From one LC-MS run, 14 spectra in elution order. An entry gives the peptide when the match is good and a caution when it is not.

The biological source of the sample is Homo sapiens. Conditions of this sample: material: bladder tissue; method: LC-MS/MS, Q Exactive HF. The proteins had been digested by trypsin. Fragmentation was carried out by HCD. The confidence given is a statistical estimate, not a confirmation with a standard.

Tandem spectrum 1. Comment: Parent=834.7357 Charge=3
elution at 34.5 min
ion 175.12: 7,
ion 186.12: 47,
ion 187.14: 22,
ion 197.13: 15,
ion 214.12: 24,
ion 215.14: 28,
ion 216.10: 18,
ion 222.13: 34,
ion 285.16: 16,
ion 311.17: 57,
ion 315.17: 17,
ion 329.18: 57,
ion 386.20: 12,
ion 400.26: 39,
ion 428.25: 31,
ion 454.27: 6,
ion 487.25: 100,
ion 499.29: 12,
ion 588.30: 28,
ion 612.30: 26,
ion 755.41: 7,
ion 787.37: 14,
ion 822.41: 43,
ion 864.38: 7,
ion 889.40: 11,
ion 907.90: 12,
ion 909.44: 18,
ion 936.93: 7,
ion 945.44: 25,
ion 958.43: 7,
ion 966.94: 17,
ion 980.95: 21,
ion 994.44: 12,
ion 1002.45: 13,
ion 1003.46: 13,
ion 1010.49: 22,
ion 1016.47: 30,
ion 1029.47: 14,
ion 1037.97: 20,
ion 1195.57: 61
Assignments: 487.25 (y4), 588.30 (y5), 822.41 (y7), 909.44 (y8), 1010.49 (y9), 966.94 (y18²⁺), 1002.45 (y19²⁺), 1037.97 (y20²⁺), 215.14 (b2), 329.18 (b3), 428.25 (b4), 499.29 (b5), 864.38 (y16-NH3²⁺), 907.90 (y17-NH3²⁺), 958.43 (y18-NH3²⁺), 1029.47 (y20-NH3²⁺), 197.13 (b2-H2O), 311.17 (b3-H2O), 187.14 (a2), 400.26 (a4), 186.12 (internal-NV-CO), 214.12 (internal-NV), 216.10 (internal-TN), 285.16 (internal-NVA), 315.17 (internal-TNV), 386.20 (internal-TNVA)
Ranked matches:
  LTNVAATSGDGYRGQ(deam)TSPHTPNEK, probability 0.85
Modifications: deamidation on Q15 | Explained intensity: 72% | Protein: Prolyl 3-hydroxylase 1 (P3H1, Q32P28) | Measured neutral mass: 2501.185 Da | Residues the ladder does not order: L1-T2, T7-Q15, P18-H19, P21-K24

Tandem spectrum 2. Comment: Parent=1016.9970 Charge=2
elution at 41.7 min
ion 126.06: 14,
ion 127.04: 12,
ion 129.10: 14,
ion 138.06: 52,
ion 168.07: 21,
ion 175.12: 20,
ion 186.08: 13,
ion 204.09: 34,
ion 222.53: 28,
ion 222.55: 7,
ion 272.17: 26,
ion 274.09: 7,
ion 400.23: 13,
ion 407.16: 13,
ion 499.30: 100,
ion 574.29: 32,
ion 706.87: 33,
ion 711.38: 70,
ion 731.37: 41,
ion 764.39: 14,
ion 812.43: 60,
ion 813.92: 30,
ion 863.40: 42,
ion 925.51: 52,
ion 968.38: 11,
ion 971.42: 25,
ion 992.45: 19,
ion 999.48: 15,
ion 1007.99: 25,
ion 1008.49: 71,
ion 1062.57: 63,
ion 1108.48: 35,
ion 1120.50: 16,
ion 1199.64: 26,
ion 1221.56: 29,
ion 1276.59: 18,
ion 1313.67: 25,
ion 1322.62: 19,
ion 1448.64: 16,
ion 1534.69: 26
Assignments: 175.12 (y1), 272.17 (y2), 400.23 (y3), 499.30 (y4), 711.38 (y6), 812.43 (y7), 925.51 (y8), 1062.57 (y9), 1199.64 (y10), 1313.67 (y11), 706.87 (y12²⁺), 764.39 (y13²⁺), 813.92 (y14²⁺), 407.16 (b4), 971.42 (b9), 1108.48 (b10), 1221.56 (b11), 1322.62 (b12), 1534.69 (b14), 1007.99 (precursor-H2O²⁺), 1008.49 (precursor-NH3²⁺)
Ranked matches:
  YGADVDVNHHLTPDVQPR, probability 0.99
Modifications: none | Explained intensity: 65% | Protein: Ankyrin repeat and SOCS box protein 1 (ASB1, Q9Y576) | Measured neutral mass: 2031.979 Da | Residues the ladder does not order: Y1-D4, P13-D14

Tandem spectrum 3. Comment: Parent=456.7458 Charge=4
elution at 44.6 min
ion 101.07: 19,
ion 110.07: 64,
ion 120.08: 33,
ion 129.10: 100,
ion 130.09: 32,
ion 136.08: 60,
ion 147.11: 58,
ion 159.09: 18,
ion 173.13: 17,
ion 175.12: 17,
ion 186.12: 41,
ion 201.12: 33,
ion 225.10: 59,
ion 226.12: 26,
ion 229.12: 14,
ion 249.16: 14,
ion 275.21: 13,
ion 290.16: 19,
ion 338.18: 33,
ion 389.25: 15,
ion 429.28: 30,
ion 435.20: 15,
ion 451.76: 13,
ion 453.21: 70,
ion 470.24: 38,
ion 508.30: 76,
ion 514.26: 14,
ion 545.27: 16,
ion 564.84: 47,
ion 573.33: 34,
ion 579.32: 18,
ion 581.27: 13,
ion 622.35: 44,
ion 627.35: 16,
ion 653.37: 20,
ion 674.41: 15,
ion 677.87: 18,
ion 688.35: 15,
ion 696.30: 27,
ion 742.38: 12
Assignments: 147.11 (y1), 275.21 (y2), 389.25 (y3), 451.76 (y7²⁺), 508.30 (y8²⁺), 564.84 (y9²⁺), 622.35 (y10²⁺), 225.10 (b2), 338.18 (b3), 453.21 (b4), 581.27 (b5), 696.30 (b6), 129.10 (y1-H2O), 130.09 (y1-NH3), 677.87 (y11-NH3²⁺), 435.20 (b4-H2O), 173.13 (internal-SL-CO), 201.12 (internal-SL), 229.12 (internal-LD), 514.26 (internal-LRED), 101.07 (imm(Q)), 110.07 (imm(H))
Ranked matches:
  HSLDQDLLREDLNKK, probability 0.99
Modifications: none | Explained intensity: 64% | Protein: Serine/threonine-protein kinase TAO2 (TAOK2, Q9UL54) | Measured neutral mass: 1822.954 Da | Residues the ladder does not order: H1-S2, R9-L12

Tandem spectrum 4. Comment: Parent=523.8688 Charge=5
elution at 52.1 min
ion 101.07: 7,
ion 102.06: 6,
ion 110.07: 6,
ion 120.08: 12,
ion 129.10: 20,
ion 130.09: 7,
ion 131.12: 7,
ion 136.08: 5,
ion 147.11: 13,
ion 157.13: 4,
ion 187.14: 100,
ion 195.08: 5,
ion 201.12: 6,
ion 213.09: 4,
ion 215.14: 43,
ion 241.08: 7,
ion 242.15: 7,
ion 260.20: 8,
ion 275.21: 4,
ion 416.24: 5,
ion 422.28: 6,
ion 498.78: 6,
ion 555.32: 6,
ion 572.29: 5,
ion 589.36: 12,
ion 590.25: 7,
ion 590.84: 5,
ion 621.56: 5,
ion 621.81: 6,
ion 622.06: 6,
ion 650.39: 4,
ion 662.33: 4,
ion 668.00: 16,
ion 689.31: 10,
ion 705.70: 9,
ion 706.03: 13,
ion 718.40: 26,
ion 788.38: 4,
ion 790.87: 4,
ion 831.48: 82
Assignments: 147.11 (y1), 275.21 (y2), 422.28 (y3), 650.39 (y5), 668.00 (y17³⁺), 705.70 (y18³⁺), 242.15 (b2), 129.10 (y1-H2O), 130.09 (y1-NH3), 101.07 (imm(Q)), 102.06 (imm(E)), 110.07 (imm(H)), 120.08 (imm(F)), 706.03 (y18³⁺+i)
Ranked matches:
  IQEELSALRAEHQQDSEDLFKK via the M+1 peak, probability 0.90
Modifications: none | Explained intensity: 25% | Protein: SUN domain-containing protein 2 (SUN2, Q9UH99) | Measured neutral mass: 2614.308 Da (M+1 peak) | Residues the ladder does not order: I1-Q2, S6-E17, D18-L19

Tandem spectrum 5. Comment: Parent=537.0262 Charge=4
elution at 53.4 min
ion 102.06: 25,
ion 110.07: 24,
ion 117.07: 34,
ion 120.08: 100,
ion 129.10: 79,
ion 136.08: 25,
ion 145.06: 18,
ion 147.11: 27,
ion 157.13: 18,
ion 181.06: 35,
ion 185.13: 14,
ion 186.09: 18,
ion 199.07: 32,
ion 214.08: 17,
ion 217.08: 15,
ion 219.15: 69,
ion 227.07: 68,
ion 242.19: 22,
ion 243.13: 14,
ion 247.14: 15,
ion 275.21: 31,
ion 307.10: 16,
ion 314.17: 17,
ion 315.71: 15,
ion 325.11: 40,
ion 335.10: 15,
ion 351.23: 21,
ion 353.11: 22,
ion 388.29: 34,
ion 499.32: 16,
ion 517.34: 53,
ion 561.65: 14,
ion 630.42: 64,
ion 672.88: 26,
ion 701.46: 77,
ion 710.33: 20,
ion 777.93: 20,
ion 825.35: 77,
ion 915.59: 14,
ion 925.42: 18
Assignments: 147.11 (y1), 275.21 (y2), 388.29 (y3), 517.34 (y4), 630.42 (y5), 315.71 (y5²⁺), 701.46 (y6), 351.23 (y6²⁺), 915.59 (y8), 672.88 (y11²⁺), 129.10 (y1-H2O), 499.32 (y4-H2O), 777.93 (y13-NH3²⁺), 227.07 (b2-H2O), 102.06 (a1), 217.08 (a2), 117.07 (internal-GS-CO), 145.06 (internal-GS), 157.13 (internal-LA-CO), 185.13 (internal-LA), 186.09 (internal-GQ), 242.19 (internal-LK), 243.13 (internal-LE), 314.17 (internal-ALE), 110.07 (imm(H)), 136.08 (imm(Y))
Ranked matches:
  EDGSGQQVHYETLALELKK, probability 0.90
Modifications: none | Explained intensity: 62% | Protein: Nesprin-2 (SYNE2, Q8WXH0) | Measured neutral mass: 2144.076 Da | Residues the ladder does not order: E1-V8, H9-E11, T12-L13

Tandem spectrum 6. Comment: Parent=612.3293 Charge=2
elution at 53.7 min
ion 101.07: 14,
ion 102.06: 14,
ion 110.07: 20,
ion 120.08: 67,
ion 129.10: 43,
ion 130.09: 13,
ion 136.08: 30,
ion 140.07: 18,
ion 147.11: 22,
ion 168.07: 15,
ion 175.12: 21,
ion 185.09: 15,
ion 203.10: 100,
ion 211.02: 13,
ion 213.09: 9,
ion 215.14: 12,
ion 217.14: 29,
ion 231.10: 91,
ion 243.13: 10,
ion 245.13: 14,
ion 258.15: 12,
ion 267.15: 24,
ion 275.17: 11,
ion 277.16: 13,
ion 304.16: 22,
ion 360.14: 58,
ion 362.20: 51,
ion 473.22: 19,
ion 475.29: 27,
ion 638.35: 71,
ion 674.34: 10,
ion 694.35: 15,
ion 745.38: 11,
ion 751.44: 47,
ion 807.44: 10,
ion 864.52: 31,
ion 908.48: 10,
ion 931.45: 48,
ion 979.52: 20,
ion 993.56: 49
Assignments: 147.11 (y1), 275.17 (y2), 362.20 (y3), 475.29 (y4), 638.35 (y5), 751.44 (y6), 864.52 (y7), 993.56 (y8), 231.10 (b2), 360.14 (b3), 473.22 (b4), 129.10 (y1-H2O), 130.09 (y1-NH3), 258.15 (y2-NH3), 213.09 (b2-H2O), 203.10 (a2), 215.14 (internal-EL-CO), 243.13 (internal-EL), 277.16 (internal-IY), 101.07 (imm(Q)), 102.06 (imm(E)), 136.08 (imm(Y))
Ranked matches:
  TEELIYLSQK, probability 0.99
Modifications: none | Explained intensity: 66% | Protein: Rho guanine nucleotide exchange factor 5 (ARHGEF5, Q12774) | Measured neutral mass: 1222.644 Da | Residues the ladder does not order: T1-E2

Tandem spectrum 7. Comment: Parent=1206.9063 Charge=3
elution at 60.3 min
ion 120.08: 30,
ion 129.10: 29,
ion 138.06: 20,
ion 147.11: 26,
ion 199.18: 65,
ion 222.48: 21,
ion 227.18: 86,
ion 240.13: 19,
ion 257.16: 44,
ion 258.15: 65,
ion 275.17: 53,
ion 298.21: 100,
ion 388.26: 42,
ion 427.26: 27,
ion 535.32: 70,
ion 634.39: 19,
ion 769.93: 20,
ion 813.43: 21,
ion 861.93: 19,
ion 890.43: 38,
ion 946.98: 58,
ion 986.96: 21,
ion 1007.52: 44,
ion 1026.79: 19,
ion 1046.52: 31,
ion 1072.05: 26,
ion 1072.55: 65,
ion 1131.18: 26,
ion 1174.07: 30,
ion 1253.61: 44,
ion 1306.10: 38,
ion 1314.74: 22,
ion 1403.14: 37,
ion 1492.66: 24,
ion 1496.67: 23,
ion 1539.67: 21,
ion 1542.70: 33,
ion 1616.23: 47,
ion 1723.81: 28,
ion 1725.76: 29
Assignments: 147.11 (y1), 275.17 (y2), 388.26 (y3), 535.32 (y4), 634.39 (y5), 861.93 (y14²⁺), 946.98 (y16²⁺), 1306.10 (y24²⁺), 1403.14 (y26²⁺), 1539.67 (y29²⁺), 1131.18 (y32³⁺), 227.18 (b2), 298.21 (b3), 813.43 (b8), 1007.52 (b10), 1496.67 (b16), 1725.76 (b18), 1492.66 (b29²⁺), 129.10 (y1-H2O), 257.16 (y2-H2O), 258.15 (y2-NH3), 1046.52 (b11-H2O), 199.18 (a2), 427.26 (internal-LALE), 120.08 (imm(F))
Ranked matches:
  ILALESADGHGGC(cam)SAGNDIGPYGERDDQQVFIQK via the M+1 peak, probability 0.90
Modifications: carbamidomethylation on C13 | Explained intensity: 69% | Protein: SH3KBP1-binding protein 1 (SHKBP1, Q8TBC3) | Measured neutral mass: 3617.697 Da (M+1 peak) | Residues the ladder does not order: L4-E5, S6-D8, G9-H10, G11-G16, N17-D18, I19-G20, P21-Q29

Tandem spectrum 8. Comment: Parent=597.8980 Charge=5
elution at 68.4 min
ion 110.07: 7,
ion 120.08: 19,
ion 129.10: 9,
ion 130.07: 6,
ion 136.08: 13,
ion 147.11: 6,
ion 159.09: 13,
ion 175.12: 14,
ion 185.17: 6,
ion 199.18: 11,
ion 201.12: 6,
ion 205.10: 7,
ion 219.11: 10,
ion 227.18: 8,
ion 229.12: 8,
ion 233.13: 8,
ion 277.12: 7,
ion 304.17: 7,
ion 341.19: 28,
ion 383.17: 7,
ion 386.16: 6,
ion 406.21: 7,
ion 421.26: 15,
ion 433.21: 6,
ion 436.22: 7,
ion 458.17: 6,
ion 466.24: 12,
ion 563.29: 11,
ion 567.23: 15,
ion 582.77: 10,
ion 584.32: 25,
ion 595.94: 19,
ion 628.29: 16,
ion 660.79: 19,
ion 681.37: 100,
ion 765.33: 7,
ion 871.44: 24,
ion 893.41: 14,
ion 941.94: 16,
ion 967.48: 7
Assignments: 175.12 (y1), 421.26 (y3), 584.32 (y4), 681.37 (y5), 341.19 (y5²⁺), 567.23 (b4), 765.33 (b6), 383.17 (b6²⁺), 660.79 (b11²⁺), 893.41 (b15²⁺), 595.94 (b15³⁺), 941.94 (b16²⁺), 628.29 (b16³⁺), 386.16 (b3-H2O), 406.21 (internal-PPPN), 466.24 (internal-PPRD), 563.29 (internal-PPRDP), 110.07 (imm(H)), 120.08 (imm(F)), 136.08 (imm(Y)), 159.09 (imm(W))
Ranked matches:
  HEHYPTPSGWQPPRDPPPNLPYFVR via the M+1 peak, probability 0.90
Modifications: none | Explained intensity: 70% | Protein: Large ribosomal subunit protein mL49 (MRPL49, Q13405) | Measured neutral mass: 2984.454 Da (M+1 peak) | Residues the ladder does not order: H1-Y4, P5-T6, P7-Q11, P12-D15, P17-L20, F23-V24

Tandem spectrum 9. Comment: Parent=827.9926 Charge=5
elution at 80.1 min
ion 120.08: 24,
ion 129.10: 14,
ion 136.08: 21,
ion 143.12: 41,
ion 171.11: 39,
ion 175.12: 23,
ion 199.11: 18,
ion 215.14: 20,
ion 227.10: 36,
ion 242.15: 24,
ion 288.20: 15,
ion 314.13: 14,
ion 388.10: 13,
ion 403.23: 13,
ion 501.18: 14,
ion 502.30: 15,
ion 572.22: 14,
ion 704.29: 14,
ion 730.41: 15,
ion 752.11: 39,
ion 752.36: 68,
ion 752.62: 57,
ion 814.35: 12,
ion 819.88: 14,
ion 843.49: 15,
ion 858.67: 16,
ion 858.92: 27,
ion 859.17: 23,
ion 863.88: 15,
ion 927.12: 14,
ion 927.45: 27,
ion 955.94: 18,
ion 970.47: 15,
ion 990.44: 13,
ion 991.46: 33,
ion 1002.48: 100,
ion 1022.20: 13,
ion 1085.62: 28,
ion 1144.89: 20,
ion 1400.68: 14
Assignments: 175.12 (y1), 990.44 (y8), 927.12 (y24³⁺), 1002.48 (y26³⁺), 171.11 (b2), 242.15 (b3), 704.29 (b7), 143.12 (a2), 314.13 (internal-PES), 136.08 (imm(Y)), 927.45 (y24³⁺+i)
Ranked matches:
  AVASEDMPESLPEAEQLLQQHAGIKDEIDGHQDSYQR via the M+1 peak, probability 0.60
Measured neutral mass: 4134.927 Da (M+1 peak)

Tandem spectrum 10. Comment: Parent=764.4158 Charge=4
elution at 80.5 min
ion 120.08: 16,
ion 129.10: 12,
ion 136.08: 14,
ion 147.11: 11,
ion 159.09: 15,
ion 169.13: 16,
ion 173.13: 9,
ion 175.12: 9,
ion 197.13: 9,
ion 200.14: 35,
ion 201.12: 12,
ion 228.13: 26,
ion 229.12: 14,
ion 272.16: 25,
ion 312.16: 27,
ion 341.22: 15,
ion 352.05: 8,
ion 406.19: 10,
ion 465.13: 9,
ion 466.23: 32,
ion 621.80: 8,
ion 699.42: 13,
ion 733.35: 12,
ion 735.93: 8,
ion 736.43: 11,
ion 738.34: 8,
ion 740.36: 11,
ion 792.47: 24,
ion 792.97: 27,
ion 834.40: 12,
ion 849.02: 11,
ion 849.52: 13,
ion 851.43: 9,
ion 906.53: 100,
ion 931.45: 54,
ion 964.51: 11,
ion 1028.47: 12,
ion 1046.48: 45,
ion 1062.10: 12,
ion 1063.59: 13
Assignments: 147.11 (y1), 406.19 (y4), 733.35 (y7), 834.40 (y8), 931.45 (y9), 466.23 (y9²⁺), 1046.48 (y10), 621.80 (y12²⁺), 228.13 (b2), 341.22 (b3), 735.93 (b13²⁺), 792.47 (b14²⁺), 849.02 (b15²⁺), 906.53 (b16²⁺), 1062.10 (b19²⁺), 129.10 (y1-H2O), 1028.47 (y10-H2O), 200.14 (a2), 169.13 (internal-PV-CO), 197.13 (internal-PV), 201.12 (internal-LD-CO), 229.12 (internal-LD), 312.16 (internal-DPV), 736.43 (b13²⁺+i), 792.97 (b14²⁺+i), 849.52 (b15²⁺+i)
Ranked matches:
  NILLHQLQSARPVILDPVDPTNNVSGDK via the M+1 peak, probability 0.90
Modifications: none | Explained intensity: 77% | Protein: 2'-5'-oligoadenylate synthase 2 (OAS2, P29728) | Measured neutral mass: 3053.634 Da (M+1 peak) | Residues the ladder does not order: N1-I2, L4-V13, P17-V18, N22-V24, S25-D27

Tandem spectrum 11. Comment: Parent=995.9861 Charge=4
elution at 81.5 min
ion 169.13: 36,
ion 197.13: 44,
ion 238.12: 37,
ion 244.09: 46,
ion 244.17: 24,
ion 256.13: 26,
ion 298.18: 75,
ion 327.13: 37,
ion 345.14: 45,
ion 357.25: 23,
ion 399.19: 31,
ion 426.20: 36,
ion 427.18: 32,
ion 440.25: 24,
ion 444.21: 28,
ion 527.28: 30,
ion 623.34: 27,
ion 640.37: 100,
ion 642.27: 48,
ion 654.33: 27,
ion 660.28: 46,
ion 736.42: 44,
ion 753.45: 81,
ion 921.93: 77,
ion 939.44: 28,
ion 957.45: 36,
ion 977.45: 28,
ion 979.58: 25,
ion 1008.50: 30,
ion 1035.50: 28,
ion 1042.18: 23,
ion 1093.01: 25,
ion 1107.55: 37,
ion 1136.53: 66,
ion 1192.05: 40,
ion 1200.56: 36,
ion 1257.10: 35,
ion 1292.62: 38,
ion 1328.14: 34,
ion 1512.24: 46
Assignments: 921.93 (y16²⁺), 1035.50 (y18²⁺), 1093.01 (y19²⁺), 1136.53 (y20²⁺), 1200.56 (y21²⁺), 1257.10 (y22²⁺), 1292.62 (y23²⁺), 1328.14 (y24²⁺), 1512.24 (y28²⁺), 1008.50 (y28³⁺), 1042.18 (y29³⁺), 1107.55 (y31³⁺), 244.09 (b2), 345.14 (b3), 444.21 (b4), 660.28 (b6), 957.45 (b9), 977.45 (y17-NH3²⁺), 1192.05 (y21-NH3²⁺), 327.13 (b3-H2O), 426.20 (b4-H2O), 427.18 (b4-NH3), 642.27 (b6-H2O), 939.44 (b9-H2O), 169.13 (internal-PV-CO), 197.13 (internal-PV), 238.12 (internal-PAS-H2O), 256.13 (internal-PAS), 298.18 (internal-PVT), 440.25 (internal-PASLA)
Ranked matches:
  QDTVSEPVTPASLAALQSDVQPVGHDYVEEVRNDEGK via the M+1 peak, probability 0.90
Modifications: none | Explained intensity: 74% | Protein: Zinc finger RNA-binding protein (ZFR, Q96KR1) | Measured neutral mass: 3979.915 Da (M+1 peak) | Residues the ladder does not order: Q1-D2, S5-E6, P7-V8, P10-L13, V20-Q21, P22-K37

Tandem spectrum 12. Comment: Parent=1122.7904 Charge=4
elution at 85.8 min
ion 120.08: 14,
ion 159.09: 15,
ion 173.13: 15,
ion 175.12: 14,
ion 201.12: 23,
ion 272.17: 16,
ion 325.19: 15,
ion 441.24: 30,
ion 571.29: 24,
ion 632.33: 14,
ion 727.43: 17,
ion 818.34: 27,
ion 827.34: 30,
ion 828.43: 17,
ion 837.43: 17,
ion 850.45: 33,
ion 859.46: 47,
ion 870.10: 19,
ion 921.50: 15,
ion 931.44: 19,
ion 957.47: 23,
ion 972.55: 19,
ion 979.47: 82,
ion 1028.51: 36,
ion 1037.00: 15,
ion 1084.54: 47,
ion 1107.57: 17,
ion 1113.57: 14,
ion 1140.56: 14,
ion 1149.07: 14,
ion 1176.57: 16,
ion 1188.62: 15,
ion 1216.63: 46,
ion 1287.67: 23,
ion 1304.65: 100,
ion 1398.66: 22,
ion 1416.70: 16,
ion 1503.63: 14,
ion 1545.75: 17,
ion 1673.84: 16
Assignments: 175.12 (y1), 272.17 (y2), 979.47 (y8), 1398.66 (y12), 1084.54 (y19²⁺), 1149.07 (y20²⁺), 1304.65 (y23²⁺), 870.10 (y23³⁺), 201.12 (b2), 827.34 (b15²⁺), 1140.56 (y20-NH3²⁺), 818.34 (b15-H2O²⁺), 173.13 (a2), 441.24 (internal-PTLE), 120.08 (imm(F))
Ranked matches:
  SLFGDDEKETGEESEIIPTLEPLPPHEVPGHQSVFMNEPR via the M+1 peak, probability 0.60
Measured neutral mass: 4487.132 Da (M+1 peak)

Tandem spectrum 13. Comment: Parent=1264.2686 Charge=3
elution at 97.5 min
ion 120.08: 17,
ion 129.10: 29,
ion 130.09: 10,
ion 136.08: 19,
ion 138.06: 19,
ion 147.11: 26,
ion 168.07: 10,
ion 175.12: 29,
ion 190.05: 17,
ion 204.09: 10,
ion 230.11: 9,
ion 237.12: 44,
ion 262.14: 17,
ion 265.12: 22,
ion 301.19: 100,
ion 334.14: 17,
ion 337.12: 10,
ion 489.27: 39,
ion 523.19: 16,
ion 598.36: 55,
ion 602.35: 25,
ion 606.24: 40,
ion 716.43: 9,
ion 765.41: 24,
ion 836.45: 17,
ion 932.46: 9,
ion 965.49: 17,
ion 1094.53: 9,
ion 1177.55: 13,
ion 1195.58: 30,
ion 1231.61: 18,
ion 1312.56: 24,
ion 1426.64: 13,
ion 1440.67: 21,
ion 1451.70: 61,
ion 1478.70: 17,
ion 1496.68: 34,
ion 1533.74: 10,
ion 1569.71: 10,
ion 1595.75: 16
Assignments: 147.11 (y1), 262.14 (y2), 489.27 (y4), 602.35 (y5), 765.41 (y6), 836.45 (y7), 965.49 (y8), 1094.53 (y9), 1195.58 (y10), 1440.67 (y12), 1569.71 (y13), 265.12 (b2), 932.46 (b16²⁺), 129.10 (y1-H2O), 130.09 (y1-NH3), 237.12 (a2), 136.08 (imm(Y))
Ranked matches:
  TYTTQLEDLRQEASNLQTQENMTEEAYINLDK via the M+1 peak, probability 0.90
Modifications: none | Explained intensity: 40% | Protein: Nesprin-2 (SYNE2, Q8WXH0) | Measured neutral mass: 3789.784 Da (M+1 peak) | Residues the ladder does not order: T1-Y2, T3-L16, Q17-Q19, N21-M22, N29-L30

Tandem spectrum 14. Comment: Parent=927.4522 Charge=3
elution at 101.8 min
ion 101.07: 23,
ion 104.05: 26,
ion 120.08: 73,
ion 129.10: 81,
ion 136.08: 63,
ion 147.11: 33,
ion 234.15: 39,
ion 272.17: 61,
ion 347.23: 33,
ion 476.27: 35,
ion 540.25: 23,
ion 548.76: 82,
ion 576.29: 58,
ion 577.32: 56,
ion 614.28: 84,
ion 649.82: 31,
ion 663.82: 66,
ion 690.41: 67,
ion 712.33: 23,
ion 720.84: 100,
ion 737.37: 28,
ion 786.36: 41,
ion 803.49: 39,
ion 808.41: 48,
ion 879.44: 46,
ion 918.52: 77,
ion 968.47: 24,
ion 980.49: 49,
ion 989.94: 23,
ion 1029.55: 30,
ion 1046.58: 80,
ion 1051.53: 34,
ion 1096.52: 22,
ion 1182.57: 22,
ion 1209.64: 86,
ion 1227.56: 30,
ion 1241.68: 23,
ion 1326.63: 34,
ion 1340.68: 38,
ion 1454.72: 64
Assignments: 147.11 (y1), 234.15 (y2), 347.23 (y3), 476.27 (y4), 577.32 (y5), 690.41 (y6), 803.49 (y7), 918.52 (y8), 1046.58 (y9), 1209.64 (y10), 1340.68 (y11), 1454.72 (y12), 968.47 (b8), 1096.52 (b9), 548.76 (b9²⁺), 1227.56 (b10), 614.28 (b10²⁺), 1326.63 (b11), 663.82 (b11²⁺), 720.84 (b12²⁺), 786.36 (b13²⁺), 129.10 (y1-H2O), 1029.55 (y9-NH3), 540.25 (b9-NH3²⁺), 712.33 (b12-NH3²⁺), 101.07 (imm(Q)), 104.05 (imm(M)), 136.08 (imm(Y))
Ranked matches:
  KNVLTHC(cam)DQMVNMYQDILTELSK, probability 0.99
Modifications: carbamidomethylation on C7 | Explained intensity: 74% | Protein: Inositol polyphosphate 4-phosphatase type II (INPP4B, O15327) | Measured neutral mass: 2779.335 Da | Residues the ladder does not order: K1-D8